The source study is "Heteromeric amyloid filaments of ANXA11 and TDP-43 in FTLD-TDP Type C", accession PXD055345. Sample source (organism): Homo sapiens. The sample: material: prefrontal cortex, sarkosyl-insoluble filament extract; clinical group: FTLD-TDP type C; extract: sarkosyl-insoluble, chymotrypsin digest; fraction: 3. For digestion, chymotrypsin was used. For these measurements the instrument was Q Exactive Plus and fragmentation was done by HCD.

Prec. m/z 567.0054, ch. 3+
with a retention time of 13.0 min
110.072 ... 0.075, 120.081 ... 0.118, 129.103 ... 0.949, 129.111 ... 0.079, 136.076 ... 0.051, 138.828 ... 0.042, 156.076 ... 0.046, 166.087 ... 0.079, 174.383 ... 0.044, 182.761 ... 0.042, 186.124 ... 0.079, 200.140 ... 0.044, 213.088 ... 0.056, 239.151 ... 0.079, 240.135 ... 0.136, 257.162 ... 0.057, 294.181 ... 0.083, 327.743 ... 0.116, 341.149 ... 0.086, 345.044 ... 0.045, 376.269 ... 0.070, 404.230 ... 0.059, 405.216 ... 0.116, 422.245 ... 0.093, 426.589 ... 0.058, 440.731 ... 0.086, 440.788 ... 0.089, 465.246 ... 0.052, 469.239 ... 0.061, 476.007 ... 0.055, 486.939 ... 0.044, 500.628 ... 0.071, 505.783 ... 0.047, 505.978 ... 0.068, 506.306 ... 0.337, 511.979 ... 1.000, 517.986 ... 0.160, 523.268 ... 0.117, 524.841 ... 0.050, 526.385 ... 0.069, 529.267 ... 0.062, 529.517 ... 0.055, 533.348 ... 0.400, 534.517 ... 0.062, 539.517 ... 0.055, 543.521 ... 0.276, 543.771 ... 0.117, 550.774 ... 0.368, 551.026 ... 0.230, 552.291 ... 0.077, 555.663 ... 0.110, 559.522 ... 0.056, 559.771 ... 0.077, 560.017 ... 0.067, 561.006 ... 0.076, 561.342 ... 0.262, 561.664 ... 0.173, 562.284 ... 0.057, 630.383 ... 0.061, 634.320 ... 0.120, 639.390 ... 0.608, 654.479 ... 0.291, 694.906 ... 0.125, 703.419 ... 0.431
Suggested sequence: KRIKKPEGKPDQKF - 99%
Precursor mass error: +0.2 ppm
Backbone bonds with an ion: 8 of 13
From protein: Matrin-3 (MATR3, P43243)
Species: Homo sapiens
Neutral mass: 1697.994 Da
Peaks accounted for: 639.390 is b11^2+ | 703.419 is b12^2+ | 533.348 is b9^2+ | 654.479 is b5 | 694.906 is b12-NH3^2+ | 634.320 is y5 | 120.081 is F immonium | 523.268 is y9^2+ | 405.216 is y3-NH3 | 327.743 is b5^2+ | 422.245 is y3 | 440.788 is b7^2+ | 341.149 is int PDQ | 294.181 is y2 | 166.087 is y1 | 561.006 is precursor-H2O^3+ | 376.269 is b6^2+ | 526.385 is b4 | 630.383 is b11-H2O^2+ | 469.239 is int KPDQ | 404.230 is y3-H2O | 524.841 is b9-NH3^2+